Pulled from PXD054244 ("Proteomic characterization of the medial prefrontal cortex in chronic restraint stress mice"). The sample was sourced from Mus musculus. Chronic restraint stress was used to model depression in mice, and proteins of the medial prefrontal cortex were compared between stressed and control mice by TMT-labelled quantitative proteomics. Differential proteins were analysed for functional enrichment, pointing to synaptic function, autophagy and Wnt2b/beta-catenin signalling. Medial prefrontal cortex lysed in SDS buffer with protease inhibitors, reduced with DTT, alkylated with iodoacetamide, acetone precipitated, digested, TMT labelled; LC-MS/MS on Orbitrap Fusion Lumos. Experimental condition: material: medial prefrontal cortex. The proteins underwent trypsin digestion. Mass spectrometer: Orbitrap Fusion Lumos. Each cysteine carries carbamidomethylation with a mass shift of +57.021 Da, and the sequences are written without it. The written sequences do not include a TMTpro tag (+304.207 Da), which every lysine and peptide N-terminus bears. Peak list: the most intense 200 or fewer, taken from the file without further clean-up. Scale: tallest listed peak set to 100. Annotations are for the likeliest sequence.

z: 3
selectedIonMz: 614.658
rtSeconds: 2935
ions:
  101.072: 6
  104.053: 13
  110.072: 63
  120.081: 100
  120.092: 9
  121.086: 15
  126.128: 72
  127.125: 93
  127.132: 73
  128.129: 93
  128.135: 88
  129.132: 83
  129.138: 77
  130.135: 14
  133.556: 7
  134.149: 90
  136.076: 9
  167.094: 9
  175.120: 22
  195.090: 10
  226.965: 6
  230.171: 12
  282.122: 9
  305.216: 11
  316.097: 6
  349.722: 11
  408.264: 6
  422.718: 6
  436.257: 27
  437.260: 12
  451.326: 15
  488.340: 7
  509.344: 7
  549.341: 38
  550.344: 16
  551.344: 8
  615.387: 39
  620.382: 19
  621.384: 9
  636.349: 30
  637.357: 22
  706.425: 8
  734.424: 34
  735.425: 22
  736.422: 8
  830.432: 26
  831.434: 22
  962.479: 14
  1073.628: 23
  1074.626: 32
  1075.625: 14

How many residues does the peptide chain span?
Residue count: 13.

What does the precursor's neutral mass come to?
The calculation (m/z − 1.00728) × 3 returns 1840.952 Da.

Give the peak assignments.
175.120  y1
636.349  y5
830.432  y7
436.257  b1
549.341  b2
620.382  b3
734.424  b4
408.264  a1
706.425  a4
167.094  int GH-CO
195.090  int GH
282.122  int GHS
101.072  imm Q
104.053  imm M
110.072  imm H
120.081  imm F
305.216  cleaved tag
126.128  reporter
127.125  reporter
127.132  reporter
128.129  reporter
128.135  reporter
129.132  reporter
129.138  reporter
130.135  reporter
134.149  reporter
121.086  imm F 13C
437.260  b1 13C
550.344  b2 13C
551.344  b2 13C2
621.384  b3 13C
637.357  y5 13C
735.425  b4 13C
736.422  b4 13C2
831.434  y7 13C

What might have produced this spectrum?
MLANFMGHSVFQR
How sure: confident
Close rivals: none